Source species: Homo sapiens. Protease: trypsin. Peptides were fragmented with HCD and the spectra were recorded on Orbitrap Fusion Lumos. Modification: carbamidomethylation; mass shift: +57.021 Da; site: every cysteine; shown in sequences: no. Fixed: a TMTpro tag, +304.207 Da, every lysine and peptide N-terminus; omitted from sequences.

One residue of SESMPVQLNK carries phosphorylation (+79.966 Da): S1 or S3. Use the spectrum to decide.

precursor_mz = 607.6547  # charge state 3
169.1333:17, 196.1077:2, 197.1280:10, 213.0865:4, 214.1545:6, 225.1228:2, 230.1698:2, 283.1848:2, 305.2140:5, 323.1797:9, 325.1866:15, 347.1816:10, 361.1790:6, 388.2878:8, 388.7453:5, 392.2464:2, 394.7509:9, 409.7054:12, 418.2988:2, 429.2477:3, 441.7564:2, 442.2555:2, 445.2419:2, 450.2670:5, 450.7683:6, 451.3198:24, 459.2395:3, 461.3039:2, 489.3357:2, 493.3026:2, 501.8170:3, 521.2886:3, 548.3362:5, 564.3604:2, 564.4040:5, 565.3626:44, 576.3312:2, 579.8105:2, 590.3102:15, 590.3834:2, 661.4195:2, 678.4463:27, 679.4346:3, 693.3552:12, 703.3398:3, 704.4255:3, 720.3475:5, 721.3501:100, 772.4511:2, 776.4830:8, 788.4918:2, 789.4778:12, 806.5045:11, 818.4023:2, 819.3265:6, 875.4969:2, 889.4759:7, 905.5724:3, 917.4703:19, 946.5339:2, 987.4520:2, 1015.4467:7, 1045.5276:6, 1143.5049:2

S3 bears the modification, and the peptide is SES[+79.9663]MPVQLNK. b1 at 392.2464 and b2 at 521.2886 can be explained by S3 but not by S1.

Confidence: confident
Ions assigned: 721.3501 [b4-H3PO4] | 565.3626 [y2] | 678.4463 [y3] | 451.3198 [y1] | 917.4703 [b6-H3PO4] | 169.1333 [internal PV-CO] | 325.1866 [internal PVQ] | 590.3102 [b3-H3PO4] | 789.4778 [y4-NH3] | 806.5045 [y4] | 197.1280 [internal PV] | 1015.4467 [b6] | 819.3265 [b4] | 1045.5276 [b7-H3PO4] | 305.2140 [intact tag] | 548.3362 [y2-NH3] | 521.2886 [b2] | 905.5724 [y5] | 501.8170 [y6²⁺] | 987.4520 [a6] | 1143.5049 [b7] | 661.4195 [y3-NH3] | 392.2464 [b1] | 818.4023 [b5-H3PO4] | 788.4918 [y4-H2O] | 283.1848 [y2²⁺]